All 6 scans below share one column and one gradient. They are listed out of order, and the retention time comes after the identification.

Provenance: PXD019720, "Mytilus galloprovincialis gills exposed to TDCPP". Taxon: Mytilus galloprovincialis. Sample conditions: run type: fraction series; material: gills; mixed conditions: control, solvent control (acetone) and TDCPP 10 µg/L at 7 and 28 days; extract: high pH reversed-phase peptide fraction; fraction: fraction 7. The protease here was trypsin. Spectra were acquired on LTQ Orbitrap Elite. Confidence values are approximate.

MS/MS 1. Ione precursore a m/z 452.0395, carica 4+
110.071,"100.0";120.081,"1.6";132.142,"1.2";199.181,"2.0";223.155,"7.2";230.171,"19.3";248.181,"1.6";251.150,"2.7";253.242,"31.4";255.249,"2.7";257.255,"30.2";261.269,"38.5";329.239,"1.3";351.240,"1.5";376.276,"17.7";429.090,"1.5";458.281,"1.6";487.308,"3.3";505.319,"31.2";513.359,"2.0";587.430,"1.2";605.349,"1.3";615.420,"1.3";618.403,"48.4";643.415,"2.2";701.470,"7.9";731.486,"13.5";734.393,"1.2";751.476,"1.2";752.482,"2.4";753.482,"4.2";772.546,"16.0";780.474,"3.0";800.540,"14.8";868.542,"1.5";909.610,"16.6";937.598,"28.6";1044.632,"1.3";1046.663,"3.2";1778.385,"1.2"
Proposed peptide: [TMT6plex]-K[TMT6plex]NVHHIIEK[TMT6plex]
ID confidence: 99%
Close rivals: none
Fragment annotation: 376.28 y1, 505.32 y2, 618.40 y3, 731.49 y4, 868.54 y5, 587.43 b1, 701.47 b2, 351.24 b2 2+, 800.54 b3, 937.60 b4, 487.31 y2-H2O, 772.55 a3, 909.61 a4, 223.16 internal-HI-CO, 251.15 internal-HI, 110.07 immonium H, 230.17 tag ion
Eluted at 47.8 min

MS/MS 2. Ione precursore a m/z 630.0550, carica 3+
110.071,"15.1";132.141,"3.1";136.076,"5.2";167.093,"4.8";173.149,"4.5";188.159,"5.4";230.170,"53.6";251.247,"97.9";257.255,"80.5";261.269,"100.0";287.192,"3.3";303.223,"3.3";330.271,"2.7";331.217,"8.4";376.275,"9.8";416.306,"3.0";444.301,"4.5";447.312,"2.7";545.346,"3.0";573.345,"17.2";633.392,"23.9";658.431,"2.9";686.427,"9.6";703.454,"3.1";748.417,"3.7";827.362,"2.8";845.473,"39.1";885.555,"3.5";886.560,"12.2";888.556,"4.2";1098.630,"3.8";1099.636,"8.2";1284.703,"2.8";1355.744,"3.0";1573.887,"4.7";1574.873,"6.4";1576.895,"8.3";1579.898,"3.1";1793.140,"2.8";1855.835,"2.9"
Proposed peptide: [TMT6plex]-TIEIK[TMT6plex]PDWAK[TMT6plex]
ID confidence: 99%
Close rivals: none
Fragment annotation: 376.28 y1, 447.31 y2, 633.39 y3, 748.42 y4, 845.47 y5, 331.22 b1, 444.30 b2, 573.35 b3, 686.43 b4, 303.22 a1, 416.31 a2, 545.35 a3, 658.43 a4, 230.17 tag ion
Eluted at 126.3 min

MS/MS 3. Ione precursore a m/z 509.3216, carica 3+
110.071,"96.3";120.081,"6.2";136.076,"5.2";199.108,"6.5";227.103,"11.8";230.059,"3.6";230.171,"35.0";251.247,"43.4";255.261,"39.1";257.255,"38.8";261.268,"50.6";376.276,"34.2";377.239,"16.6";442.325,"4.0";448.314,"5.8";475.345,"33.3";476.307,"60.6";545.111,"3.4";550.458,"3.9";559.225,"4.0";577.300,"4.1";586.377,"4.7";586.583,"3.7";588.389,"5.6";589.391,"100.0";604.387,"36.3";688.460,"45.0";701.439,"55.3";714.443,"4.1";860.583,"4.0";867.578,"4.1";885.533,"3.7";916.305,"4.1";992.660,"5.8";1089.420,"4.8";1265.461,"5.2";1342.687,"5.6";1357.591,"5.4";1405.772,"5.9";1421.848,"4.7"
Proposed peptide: [TMT6plex]-FVLVHPEVK[TMT6plex]
ID confidence: 99%
Close rivals: none
Fragment annotation: 376.28 y1, 475.35 y2, 604.39 y3, 701.44 y4, 377.24 b1, 476.31 b2, 589.39 b3, 688.46 b4, 586.38 y3-H2O, 448.31 a2, 199.11 internal-PE-CO, 227.10 internal-PE, 110.07 immonium H, 120.08 immonium F, 230.17 tag ion
Eluted at 114.7 min

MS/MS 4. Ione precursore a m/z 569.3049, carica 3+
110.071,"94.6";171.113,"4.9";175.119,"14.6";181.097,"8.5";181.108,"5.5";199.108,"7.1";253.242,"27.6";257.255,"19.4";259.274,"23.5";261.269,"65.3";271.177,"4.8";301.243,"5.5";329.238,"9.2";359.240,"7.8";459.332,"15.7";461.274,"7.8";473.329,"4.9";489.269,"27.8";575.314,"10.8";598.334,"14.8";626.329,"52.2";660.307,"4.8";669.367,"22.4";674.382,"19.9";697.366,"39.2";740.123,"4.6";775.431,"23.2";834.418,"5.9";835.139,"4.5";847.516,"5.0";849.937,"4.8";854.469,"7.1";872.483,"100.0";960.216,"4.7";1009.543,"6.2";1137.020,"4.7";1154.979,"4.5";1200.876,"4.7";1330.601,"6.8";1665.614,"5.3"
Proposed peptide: [TMT6plex]-VC[Carbamidomethyl]HAHPTVSEALR
ID confidence: 99%
Close rivals: none
Fragment annotation: 175.12 y1, 359.24 y3, 575.31 y5, 674.38 y6, 775.43 y7, 872.48 y8, 1009.54 y9, 329.24 b1, 489.27 b2, 626.33 b3, 697.37 b4, 834.42 b5, 271.18 y2-NH3, 854.47 y8-H2O, 301.24 a1, 461.27 a2, 598.33 a3, 669.37 a4, 171.11 internal-PT-CO, 181.10 internal-PT-H2O, 199.11 internal-PT, 110.07 immonium H
Eluted at 45.6 min

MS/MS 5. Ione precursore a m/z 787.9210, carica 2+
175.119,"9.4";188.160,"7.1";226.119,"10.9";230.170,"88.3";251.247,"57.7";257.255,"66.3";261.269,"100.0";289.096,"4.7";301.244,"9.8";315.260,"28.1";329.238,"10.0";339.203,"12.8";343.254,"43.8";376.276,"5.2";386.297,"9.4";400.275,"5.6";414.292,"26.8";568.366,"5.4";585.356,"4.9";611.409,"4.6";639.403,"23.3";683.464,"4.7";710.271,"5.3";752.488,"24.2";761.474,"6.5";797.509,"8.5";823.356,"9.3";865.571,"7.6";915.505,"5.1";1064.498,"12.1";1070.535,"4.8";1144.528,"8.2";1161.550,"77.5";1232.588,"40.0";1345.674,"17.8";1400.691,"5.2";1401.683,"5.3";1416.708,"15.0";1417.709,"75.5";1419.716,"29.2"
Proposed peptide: [TMT6plex]-LAPGAIIC[Carbamidomethyl]QSC[Carbamidomethyl]R
ID confidence: 99%
Close rivals: none
Fragment annotation: 175.12 y1, 710.27 y5, 823.36 y6, 1064.50 y9, 1161.55 y10, 1232.59 y11, 343.25 b1, 414.29 b2, 568.37 b4, 639.40 b5, 752.49 b6, 865.57 b7, 1144.53 y10-NH3, 315.26 a1, 386.30 a2, 611.41 a5, 226.12 internal-APG, 339.20 internal-PGAI, 230.17 tag ion
Eluted at 110.6 min

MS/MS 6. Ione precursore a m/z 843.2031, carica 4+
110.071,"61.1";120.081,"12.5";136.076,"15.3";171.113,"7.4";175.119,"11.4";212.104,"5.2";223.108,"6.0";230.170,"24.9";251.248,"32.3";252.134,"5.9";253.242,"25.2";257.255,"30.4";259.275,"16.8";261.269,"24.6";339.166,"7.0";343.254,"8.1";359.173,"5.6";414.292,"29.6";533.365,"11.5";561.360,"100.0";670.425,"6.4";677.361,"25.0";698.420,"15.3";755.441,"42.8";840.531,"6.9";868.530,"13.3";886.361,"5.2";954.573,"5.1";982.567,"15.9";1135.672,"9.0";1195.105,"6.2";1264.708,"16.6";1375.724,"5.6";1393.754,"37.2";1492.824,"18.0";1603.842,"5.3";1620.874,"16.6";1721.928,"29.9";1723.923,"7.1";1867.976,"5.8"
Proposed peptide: [TMT6plex]-LAFHGINPTASYFTQVEETK[TMT6plex]PYIER
ID confidence: 99%
Close rivals: none
Fragment annotation: 175.12 y1, 677.36 y5, 1135.67 y7, 1264.71 y8, 1393.75 y9, 1492.82 y10, 1620.87 y11, 1721.93 y12, 343.25 b1, 414.29 b2, 561.36 b3, 698.42 b4, 755.44 b5, 868.53 b6, 982.57 b7, 1603.84 y11-NH3, 533.37 a3, 670.43 a4, 840.53 a6, 954.57 a7, 171.11 internal-GI, 212.10 internal-NP, 110.07 immonium H, 120.08 immonium F, 136.08 immonium Y, 230.17 tag ion
Eluted at 160.3 min